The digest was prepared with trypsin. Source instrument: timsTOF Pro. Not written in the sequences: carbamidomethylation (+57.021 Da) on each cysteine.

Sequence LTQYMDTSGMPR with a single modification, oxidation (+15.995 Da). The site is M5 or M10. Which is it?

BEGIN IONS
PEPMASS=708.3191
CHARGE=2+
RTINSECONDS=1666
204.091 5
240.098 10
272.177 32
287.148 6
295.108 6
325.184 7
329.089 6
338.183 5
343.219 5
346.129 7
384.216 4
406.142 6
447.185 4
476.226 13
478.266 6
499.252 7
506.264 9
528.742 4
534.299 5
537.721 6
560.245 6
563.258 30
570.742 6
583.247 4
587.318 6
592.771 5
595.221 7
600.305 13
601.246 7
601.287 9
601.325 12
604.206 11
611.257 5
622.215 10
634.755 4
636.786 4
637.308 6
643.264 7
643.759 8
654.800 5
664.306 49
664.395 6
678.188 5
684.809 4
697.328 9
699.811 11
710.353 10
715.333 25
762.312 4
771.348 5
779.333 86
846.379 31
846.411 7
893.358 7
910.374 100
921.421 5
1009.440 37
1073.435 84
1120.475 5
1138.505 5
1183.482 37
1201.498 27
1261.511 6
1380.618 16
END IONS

M10 is the modified position, so the peptide reads LTQYMDTSGM[Oxidation]PR. Looking at y5 at 563.258, y6 at 664.306 and y7 at 779.333, the match is with M10, not with M5.

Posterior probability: 0.99
What each peak is:
272.177: y2
295.108: int. YM
325.184: b3-H2O
447.185: y8-NH3²⁺
476.226: y4
478.266: a4
506.264: b4
563.258: y5
600.305: y6-CH4SO
601.246: y10²⁺
637.308: b5
643.264: y11-NH3²⁺
664.306: y6
699.811: precursor-NH3²⁺
715.333: y7-CH4SO
762.312: y7-NH3
779.333: y7
846.379: y8-CH4SO
893.358: y8-NH3
910.374: y8
1009.440: y9-CH4SO
1073.435: y9
1183.482: y10-H2O
1201.498: y10